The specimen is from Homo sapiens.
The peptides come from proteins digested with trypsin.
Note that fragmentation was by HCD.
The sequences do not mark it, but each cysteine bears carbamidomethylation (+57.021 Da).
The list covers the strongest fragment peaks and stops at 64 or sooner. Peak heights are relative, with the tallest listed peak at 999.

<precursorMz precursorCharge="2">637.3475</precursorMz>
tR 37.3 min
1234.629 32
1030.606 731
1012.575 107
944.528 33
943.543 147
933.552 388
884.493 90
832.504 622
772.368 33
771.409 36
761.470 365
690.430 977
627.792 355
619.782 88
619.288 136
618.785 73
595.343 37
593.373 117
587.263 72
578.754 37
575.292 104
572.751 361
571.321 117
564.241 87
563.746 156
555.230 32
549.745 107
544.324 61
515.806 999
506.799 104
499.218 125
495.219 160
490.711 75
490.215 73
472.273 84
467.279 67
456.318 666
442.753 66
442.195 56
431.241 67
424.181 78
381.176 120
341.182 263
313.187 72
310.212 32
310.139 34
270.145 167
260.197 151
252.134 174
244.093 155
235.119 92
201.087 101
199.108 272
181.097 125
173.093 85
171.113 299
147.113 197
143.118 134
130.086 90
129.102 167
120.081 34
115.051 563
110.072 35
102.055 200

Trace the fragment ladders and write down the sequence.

The precursor appears at m/z 637.3475 with charge 2+; its neutral mass is 1272.680 Da.

We read the y series from the C-terminus, starting from water plus a proton (19.018):
y1 147.113: +128.095 = K
y2 260.197: +113.084 = L/I
y4 456.318: +196.121 = a gap (could be P + V, in either order)
y5 593.373: +137.055 = H
y6 690.430: +97.057 = P
y7 761.470: +71.040 = A
y8 832.504: +71.034 = A
y9 933.552: +101.048 = T
y10 1030.606: +97.054 = P
Gap from the last y ion to MH+: 243.08 = a gap (could be D + Q, or E + N, or G + W, in either order)

Starting from a proton (1.007), the b series reads from the N-terminus:
b? 115.051: +114.044 = a mass that would fit N, or G + G
b? 244.093: +129.042 = E
b? 442.195: +198.102 = a gap (could be P + T, in either order)

Reading, N- to C-terminus: {114.044}EPTAAPH{196.121}LK (unresolved stretches are given as masses). Leu and Ile weigh the same, so both are written L.

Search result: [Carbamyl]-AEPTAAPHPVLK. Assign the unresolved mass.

114.044 Da is [Carbamyl]-A, whose residues add up to 114.043.
196.121 Da is PV, whose residues add up to 196.121.
Peptide mass: 1272.683 Da (calculated).

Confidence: confident
Ion assignments: 102.055 -> E immonium, 110.072 -> H immonium, 115.051 -> b1, 129.102 -> y1-H2O, 130.086 -> y1-NH3, 147.113 -> y1, 171.113 -> PT-CO internal, 173.093 -> TA internal, 181.097 -> PT-H2O internal, 199.108 -> PT internal, 235.119 -> PH internal, 244.093 -> b2, 252.134 -> PTA-H2O internal, 260.197 -> y2, 270.145 -> PTA internal, 310.212 -> PVL internal, 341.182 -> PTAA internal, 424.181 -> b4-H2O, 431.241 -> PHPV internal, 442.195 -> b4, 456.318 -> y4, 467.279 -> y9^2, 495.219 -> b5-H2O, 506.799 -> y10-H2O^2, 515.806 -> y10^2, 544.324 -> PHPVL internal, 571.321 -> y11-H2O^2, 575.292 -> PTAAPH internal, 593.373 -> y5, 690.430 -> y6, 761.470 -> y7, 832.504 -> y8, 933.552 -> y9, 1030.606 -> y10